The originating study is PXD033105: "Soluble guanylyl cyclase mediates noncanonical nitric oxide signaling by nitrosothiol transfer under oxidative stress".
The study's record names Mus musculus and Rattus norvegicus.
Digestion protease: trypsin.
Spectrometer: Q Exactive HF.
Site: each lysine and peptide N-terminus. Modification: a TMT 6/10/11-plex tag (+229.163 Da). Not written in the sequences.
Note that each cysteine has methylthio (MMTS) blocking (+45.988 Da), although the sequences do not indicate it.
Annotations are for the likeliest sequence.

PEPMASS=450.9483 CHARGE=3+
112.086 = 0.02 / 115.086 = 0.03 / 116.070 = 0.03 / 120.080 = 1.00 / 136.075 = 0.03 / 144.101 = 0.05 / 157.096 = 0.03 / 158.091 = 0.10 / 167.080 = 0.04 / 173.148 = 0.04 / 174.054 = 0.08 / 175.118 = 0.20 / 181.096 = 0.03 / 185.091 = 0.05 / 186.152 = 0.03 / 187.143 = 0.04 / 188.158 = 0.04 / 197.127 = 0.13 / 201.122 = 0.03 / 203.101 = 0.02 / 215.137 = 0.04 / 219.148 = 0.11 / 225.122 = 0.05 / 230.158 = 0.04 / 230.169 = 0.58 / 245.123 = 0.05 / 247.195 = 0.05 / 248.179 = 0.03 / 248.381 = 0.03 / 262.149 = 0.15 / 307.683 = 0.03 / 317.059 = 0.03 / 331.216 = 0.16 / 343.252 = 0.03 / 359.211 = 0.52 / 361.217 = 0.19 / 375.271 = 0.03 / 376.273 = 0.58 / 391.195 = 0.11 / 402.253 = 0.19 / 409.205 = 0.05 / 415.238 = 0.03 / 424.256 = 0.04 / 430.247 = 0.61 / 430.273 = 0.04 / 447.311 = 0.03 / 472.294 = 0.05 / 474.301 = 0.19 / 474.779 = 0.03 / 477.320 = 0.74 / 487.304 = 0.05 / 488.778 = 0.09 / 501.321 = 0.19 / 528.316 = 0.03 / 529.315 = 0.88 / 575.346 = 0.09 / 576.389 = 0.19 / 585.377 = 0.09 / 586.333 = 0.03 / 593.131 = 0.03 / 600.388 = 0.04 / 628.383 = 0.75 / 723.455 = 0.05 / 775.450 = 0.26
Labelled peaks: 120.080 = immonium F, 201.122 = int. VT, 230.158 = y2-H2O^2, 230.169 = whole tag, 331.216 = a1, 359.211 = b1, 376.273 = y1, 402.253 = a2, 430.247 = b2, 477.320 = y2, 501.321 = a3, 529.315 = b3, 576.389 = y3, 600.388 = a4, 628.383 = b4, 723.455 = y4, 775.450 = b5
Plausible peptides:
1) EAVVFVTK [99%]
Modifications: only the fixed ones
Calculated monoisotopic mass: 1349.8324 Da
Explained intensity: 71%
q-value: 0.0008
Precursor neutral mass: 1349.823 Da